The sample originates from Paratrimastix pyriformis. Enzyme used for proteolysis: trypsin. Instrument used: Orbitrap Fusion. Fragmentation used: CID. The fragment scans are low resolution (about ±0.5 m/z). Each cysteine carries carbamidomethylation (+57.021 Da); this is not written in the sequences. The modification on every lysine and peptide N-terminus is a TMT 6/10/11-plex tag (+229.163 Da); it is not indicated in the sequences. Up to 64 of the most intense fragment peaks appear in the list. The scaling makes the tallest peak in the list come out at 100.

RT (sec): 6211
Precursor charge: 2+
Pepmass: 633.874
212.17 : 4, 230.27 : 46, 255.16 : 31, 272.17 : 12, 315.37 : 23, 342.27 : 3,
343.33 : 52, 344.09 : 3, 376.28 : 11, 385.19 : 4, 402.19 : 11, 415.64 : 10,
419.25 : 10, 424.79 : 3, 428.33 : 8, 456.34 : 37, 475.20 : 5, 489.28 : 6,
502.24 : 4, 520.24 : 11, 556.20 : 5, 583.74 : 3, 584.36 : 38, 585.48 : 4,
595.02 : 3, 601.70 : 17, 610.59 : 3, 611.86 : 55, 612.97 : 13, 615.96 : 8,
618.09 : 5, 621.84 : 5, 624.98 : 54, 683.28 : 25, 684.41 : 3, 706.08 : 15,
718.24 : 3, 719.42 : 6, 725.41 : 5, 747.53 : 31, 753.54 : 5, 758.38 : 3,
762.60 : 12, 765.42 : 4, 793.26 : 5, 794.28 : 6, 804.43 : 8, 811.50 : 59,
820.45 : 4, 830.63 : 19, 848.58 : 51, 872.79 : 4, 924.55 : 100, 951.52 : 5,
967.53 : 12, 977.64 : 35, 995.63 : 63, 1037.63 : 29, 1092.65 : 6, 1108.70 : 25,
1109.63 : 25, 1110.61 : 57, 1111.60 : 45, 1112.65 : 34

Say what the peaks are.
272.17 = y2, 419.25 = y3, 520.24 = y4, 683.28 = y5, 342.27 = y5(2+), 811.50 = y6, 924.55 = y7, 343.33 = b1, 456.34 = b2, 584.36 = b3, 747.53 = b4, 848.58 = b5, 995.63 = b6, 1092.65 = b7, 255.16 = y2-NH3, 402.19 = y3-NH3, 502.24 = y4-H2O, 830.63 = b5-H2O, 977.64 = b6-H2O, 315.37 = a1, 428.33 = a2, 624.98 = precursor-H2O(2+), 585.48 = b3 isotope, 684.41 = y5 isotope

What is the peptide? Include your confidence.
LIQYTFPR (0.99)

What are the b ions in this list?
b1, b2, b3, b4, b5, b6 and b7.